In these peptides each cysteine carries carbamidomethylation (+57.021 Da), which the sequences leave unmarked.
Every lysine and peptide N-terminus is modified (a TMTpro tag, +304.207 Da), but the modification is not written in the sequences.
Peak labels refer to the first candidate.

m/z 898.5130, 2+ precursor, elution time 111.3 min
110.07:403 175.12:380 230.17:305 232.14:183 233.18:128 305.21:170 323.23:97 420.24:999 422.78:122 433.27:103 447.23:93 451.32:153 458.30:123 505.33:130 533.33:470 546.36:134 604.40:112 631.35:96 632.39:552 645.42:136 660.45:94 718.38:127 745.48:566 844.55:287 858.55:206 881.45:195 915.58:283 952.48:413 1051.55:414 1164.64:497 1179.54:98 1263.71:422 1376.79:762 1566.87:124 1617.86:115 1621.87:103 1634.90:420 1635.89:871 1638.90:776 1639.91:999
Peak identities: [(175.12, "y1"), (305.21, "tag ion"), (420.24, "b1"), (447.23, "y4"), (505.33, "a2"), (533.33, "b2"), (604.40, "a3"), (631.35, "y6"), (632.39, "b3"), (718.38, "y7"), (745.48, "b4"), (844.55, "b5"), (881.45, "y8"), (915.58, "b6"), (952.48, "y9"), (1051.55, "y10"), (1164.64, "y11"), (1263.71, "y12"), (1376.79, "y13")]
Peptide candidates:
#1 DIVLVAYSALGSQR (prob. 0.99)
Elemental formula: C74[13C]7H135N19[15N]2O24
Precursor error: -2.8 ppm
Share of listed intensity explained: 55%
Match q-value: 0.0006
Stretches of unproven order: A9-L10, G11-Q13

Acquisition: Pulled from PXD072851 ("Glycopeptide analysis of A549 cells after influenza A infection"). Host proteins cross-linked to influenza A haemagglutinin were knocked down by siRNA in A549 cells, and the effect on the host proteome and on haemagglutinin glycosylation after infection was measured. Full proteome and glycopeptide-enriched samples were TMT-labelled, pooled and pre-fractionated before LC-MS/MS; these runs are full-proteome fractions of one TMT set. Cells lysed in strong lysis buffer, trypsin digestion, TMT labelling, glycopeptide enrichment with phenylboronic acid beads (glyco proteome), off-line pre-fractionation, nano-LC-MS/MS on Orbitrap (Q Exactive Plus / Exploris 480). The sample: organism: Homo sapiens; influenza A virus; strain: A549; material: cells; fraction: F14. Protease: trypsin. The fragmentation method was HCD.